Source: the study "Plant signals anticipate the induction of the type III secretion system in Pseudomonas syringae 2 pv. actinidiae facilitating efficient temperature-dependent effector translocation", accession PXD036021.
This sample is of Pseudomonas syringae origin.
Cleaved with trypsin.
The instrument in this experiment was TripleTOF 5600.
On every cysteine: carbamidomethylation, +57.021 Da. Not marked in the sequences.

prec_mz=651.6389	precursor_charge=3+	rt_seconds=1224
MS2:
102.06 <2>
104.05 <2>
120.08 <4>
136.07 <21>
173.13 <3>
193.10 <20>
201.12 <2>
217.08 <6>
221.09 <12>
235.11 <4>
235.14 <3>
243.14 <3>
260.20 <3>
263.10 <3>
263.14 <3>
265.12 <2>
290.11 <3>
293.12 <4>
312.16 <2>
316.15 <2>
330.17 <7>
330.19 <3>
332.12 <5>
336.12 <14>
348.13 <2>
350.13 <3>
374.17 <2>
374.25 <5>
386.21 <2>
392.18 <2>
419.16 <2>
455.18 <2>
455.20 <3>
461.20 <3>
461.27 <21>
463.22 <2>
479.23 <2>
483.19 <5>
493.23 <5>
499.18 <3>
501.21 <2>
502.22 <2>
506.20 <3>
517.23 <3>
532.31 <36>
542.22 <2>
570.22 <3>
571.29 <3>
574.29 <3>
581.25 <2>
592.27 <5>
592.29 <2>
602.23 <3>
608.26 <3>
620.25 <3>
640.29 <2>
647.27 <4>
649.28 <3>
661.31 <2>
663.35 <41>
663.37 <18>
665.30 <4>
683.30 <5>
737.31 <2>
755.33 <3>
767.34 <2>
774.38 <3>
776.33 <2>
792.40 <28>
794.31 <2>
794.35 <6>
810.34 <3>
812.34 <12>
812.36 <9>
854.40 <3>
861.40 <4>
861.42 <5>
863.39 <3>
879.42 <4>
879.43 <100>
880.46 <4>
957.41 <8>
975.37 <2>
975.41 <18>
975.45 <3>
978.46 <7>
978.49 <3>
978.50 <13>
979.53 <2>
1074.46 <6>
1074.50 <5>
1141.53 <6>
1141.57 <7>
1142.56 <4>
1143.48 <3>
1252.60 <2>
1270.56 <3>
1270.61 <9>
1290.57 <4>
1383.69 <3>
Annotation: y2+ at 260.20 | y3+ at 374.25 | y4+ at 461.27 | y5+ at 532.31 | y6+ at 663.35 | y7+ at 792.40 | y8+ at 879.42 | y9+ at 978.50 | y10+ at 1141.57 | y10++ at 571.29 | y11+ at 1270.61 | y12+ at 1383.69 | b2+ at 221.09 | b3+ at 336.12 | b4+ at 483.19 | b5+ at 570.22 | b6+ at 683.30 | b7+ at 812.34 | b8+ at 975.41 | b9+ at 1074.46 | b11+ at 1290.57 | y7-H2O+ at 774.38 | y8-H2O+ at 861.42 | y11-H2O+ at 1252.60 | b6-H2O+ at 665.30 | b7-H2O+ at 794.35 | b8-H2O+ at 957.41 | b10-H2O+ at 1143.48 | a2+ at 193.10 | SL-CO internal at 173.13 | SL internal at 201.12 | LE internal at 243.14 | EY-CO internal at 265.12 | EY internal at 293.12 | SLE internal at 330.17 | ASNL internal at 386.21 | SEMA internal at 419.16 | DFSL internal at 463.22 | SLEY internal at 493.23 | imm(E) at 102.06 | imm(M) at 104.05 | imm(F) at 120.08 | imm(Y) at 136.07
Peptide: GYDFSLEYVSEMASNLK
Probability correct: 0.50
Alternatives: GYDFSLEYVSEMASNIK (0.50)
Mass alone cannot separate the I and L versions.